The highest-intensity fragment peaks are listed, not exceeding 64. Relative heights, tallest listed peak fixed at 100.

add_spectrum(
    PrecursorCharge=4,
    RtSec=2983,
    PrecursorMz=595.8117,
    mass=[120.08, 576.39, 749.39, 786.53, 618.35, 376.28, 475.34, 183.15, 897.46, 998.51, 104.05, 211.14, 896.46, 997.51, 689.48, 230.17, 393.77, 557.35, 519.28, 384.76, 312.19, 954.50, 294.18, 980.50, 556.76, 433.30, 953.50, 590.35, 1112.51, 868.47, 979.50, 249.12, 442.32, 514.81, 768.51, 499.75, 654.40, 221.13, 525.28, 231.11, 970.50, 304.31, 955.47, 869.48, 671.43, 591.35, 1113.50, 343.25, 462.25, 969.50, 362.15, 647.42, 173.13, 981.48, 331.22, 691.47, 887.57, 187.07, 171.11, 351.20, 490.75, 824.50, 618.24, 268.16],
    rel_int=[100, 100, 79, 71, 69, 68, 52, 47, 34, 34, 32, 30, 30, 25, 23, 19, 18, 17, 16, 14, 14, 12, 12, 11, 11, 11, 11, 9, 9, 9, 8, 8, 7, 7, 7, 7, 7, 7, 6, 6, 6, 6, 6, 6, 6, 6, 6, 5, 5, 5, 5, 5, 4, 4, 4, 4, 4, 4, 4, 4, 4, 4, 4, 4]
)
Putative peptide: [TMT6plex]-LVDPLGEMLAPSWEEHATR
Match probability: 90%
Modified residues: a TMT 6/10/11-plex tag on the N-terminus | Calculated monoisotopic mass: 2379.2096 Da | Explained intensity: 9% | Bonds covered: 6 of 18 | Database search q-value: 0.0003 | Protein: Phosphoacetylglucosamine mutase (Pgm3, A6I1U8) | Protein positions: 75-93 | Organism: Rattus norvegicus | Neutral mass: 2379.218 Da
Peaks accounted for: imm M 104.05, intact tag 230.17, b3 557.35, y9++ 556.76, y9 1112.51, b2 442.32, b4 654.40, b1 343.25, b6 824.50
Another precursor seems to contribute: [TMT6plex]-TMGVMFTPLTVK[TMT6plex] (3+), giving y1 376.28, b2 462.25, y2 475.34, b3 519.28, y3 576.39, b4 618.35, b5 749.39, y5 786.53, y6 887.57, b6 896.46, b7 997.51

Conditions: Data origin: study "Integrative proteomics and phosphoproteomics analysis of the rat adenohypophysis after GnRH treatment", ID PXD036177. Biological source: Rattus norvegicus. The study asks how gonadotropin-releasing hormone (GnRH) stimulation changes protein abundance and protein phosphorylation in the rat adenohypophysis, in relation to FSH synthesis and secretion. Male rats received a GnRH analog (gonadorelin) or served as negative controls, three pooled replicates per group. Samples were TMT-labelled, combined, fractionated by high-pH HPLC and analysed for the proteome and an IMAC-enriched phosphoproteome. Experimental condition: material: adenohypophysis; multiplexed conditions: negative control and GnRH (gonadorelin) treated. The digest was prepared with trypsin. Precursors were fragmented using HCD; instrument: Q Exactive HF.